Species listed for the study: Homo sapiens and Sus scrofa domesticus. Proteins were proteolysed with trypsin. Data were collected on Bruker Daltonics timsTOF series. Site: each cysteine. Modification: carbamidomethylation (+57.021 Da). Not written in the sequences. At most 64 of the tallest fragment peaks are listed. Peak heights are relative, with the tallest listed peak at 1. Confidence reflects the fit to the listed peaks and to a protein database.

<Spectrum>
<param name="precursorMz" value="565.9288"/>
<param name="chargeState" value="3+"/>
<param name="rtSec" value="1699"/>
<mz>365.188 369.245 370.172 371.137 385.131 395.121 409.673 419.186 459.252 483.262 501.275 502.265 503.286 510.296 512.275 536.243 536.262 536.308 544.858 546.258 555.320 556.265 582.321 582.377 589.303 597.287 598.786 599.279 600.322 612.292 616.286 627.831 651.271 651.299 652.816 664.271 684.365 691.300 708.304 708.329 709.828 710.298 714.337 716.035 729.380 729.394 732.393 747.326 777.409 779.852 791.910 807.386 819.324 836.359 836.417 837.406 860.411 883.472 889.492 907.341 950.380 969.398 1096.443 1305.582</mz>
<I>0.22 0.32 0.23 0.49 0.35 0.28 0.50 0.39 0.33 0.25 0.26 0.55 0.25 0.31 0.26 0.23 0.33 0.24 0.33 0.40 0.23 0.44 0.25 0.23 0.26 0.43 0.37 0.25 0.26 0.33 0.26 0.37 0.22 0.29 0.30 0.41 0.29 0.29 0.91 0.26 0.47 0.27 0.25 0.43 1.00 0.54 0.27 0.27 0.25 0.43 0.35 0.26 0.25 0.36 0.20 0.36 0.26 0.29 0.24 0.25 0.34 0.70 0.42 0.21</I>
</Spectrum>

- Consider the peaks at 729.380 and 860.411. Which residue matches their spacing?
  The gap amounts to 131.031; the matching residue is methionine (M) at residue mass 131.040.

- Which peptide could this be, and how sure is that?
  ISGGSVVEMQGDEMTR - high

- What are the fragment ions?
  409.673 → y7-H2O²⁺
483.262 → b6-H2O
501.275 → b6
536.243 → y4
582.321 → b7-H2O
651.271 → y5
691.300 → y12²⁺
708.304 → y6
729.380 → b8
819.324 → y7-NH3
836.359 → y7
860.411 → b9
950.380 → y8-NH3
1096.443 → y9

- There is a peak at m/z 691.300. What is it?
  The peak at m/z 691.300 is y12²⁺: the last 12 residues (SVVEMQGDEMTR), charge 2+.

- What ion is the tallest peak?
  m/z: 729.380 | Ion: b8 | Description: the first 8 residues (ISGGSVVE), charge 1+

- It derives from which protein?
  Isocitrate dehydrogenase [NADP] cytoplasmic (IDH1, O75874, Homo sapiens), residues 5 to 20.